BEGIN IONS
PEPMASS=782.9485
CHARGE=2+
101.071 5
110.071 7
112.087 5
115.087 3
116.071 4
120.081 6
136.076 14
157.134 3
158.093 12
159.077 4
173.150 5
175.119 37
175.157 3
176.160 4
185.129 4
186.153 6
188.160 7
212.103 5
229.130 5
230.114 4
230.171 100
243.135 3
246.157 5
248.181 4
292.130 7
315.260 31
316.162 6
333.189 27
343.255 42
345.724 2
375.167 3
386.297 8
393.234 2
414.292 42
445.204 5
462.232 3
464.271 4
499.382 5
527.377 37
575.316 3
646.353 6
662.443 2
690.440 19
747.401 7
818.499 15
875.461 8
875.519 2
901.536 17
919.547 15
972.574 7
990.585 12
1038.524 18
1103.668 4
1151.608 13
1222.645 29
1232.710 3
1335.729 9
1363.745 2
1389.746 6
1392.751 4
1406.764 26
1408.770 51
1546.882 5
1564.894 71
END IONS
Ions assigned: 175.119: y1 +R | 246.157: y2 +A | 333.189: y3 +S | 462.232: y4 +E | 575.316: y5 +I | 646.353: y6 +A | 747.401: y7 +T | 875.461: y8 +Q | 1038.524: y9 +Y | 1151.608: y10 +L | 1222.645: y11 +A | 343.255: b1 +(+229.16)-L | 414.292: b2 +A | 527.377: b3 +L | 690.440: b4 +Y | 818.499: b5 +Q | 919.547: b6 +T | 990.585: b7 +A | 1103.668: b8 +I | 1232.710: b9 +E | 158.093: y1-NH3 | 229.130: y2-NH3 | 316.162: y3-NH3 | 445.204: y4-NH3 | 901.536: b6-H2O | 972.574: b7-H2O | 315.260: a1 | 386.297: a2 | 499.382: a3 | 662.443: a4 | 1564.894: precursor | 157.134: int(AL-CO) | 159.077: int(SA) | 185.129: int(AL) | 212.103: int(QT-H2O) | 230.114: int(QT) | 243.135: int(IE) | 292.130: int(YQ) | 101.071: Imm-Q | 112.087: Imm-R-NH3 | 136.076: Imm-Y | 230.171: tag ion
Proposed peptides:
- (+229.16)-LALYQTAIESAR [near certain]
Calculated mass: 1563.8823 Da
Precursor mass error: +0.1 ppm
Matched intensity: 80%
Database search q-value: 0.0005
From protein: Coiled-coil and C2 domain-containing protein 1A (CC2D1A, Q6P1N0)
Residues: 144-155
Organism: Homo sapiens
Measured neutral mass: 1563.882 Da
Order taken from the database: none

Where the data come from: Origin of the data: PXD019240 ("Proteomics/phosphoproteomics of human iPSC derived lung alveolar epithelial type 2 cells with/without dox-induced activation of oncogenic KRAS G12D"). The sample derives from Homo sapiens. Sample conditions: strain: iPSC line with NKX2-1 GFP and SFTPC tdTomato reporters; material: iPSC-derived alveolar epithelial type 2 cells; genotype: doxycycline-inducible KRAS G12D in AAVS1; extract: whole proteome; tmt mix: doxycycline vs vehicle. The proteins underwent trypsin digestion. MS used: Q Exactive HF-X. Processing: isotope clusters collapsed and converted to charge 1; other peaks left as measured.